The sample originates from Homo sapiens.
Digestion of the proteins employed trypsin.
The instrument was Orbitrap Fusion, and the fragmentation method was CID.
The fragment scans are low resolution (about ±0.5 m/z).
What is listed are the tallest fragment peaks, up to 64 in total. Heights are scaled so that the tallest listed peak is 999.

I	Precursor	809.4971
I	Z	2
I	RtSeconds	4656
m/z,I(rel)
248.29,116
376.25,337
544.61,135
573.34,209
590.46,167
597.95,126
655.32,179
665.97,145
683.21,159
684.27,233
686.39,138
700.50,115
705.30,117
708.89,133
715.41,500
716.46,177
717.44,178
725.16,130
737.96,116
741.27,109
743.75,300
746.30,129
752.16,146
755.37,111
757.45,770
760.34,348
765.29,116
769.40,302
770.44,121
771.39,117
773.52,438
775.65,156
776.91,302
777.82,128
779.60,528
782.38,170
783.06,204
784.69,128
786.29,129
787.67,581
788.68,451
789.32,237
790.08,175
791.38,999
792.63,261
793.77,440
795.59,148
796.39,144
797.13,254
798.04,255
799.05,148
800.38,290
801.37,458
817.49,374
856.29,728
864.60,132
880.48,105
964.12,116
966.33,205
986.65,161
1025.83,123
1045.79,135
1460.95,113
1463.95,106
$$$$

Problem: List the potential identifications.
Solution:
#1 [+229.1629]-TIELDGK[+42.0106]TIK[+229.1629] [99%]

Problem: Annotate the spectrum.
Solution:
y1: 376.25
b3: 573.34
y3: 590.46
b4: 686.39
y4: 760.34
b5: 801.37
y5: 817.49

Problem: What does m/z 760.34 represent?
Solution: The signal at m/z 760.34 is annotated y4: the last 4 residues (KTIK), charge 1+.

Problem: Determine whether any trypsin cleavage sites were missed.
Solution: There are none.

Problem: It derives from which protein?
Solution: Ras-related protein Rab-1A (RAB1A, P62820), residues 52 to 61 (other genes whose proteins hold it: 2).

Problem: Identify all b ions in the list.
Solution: b3, b4 and b5.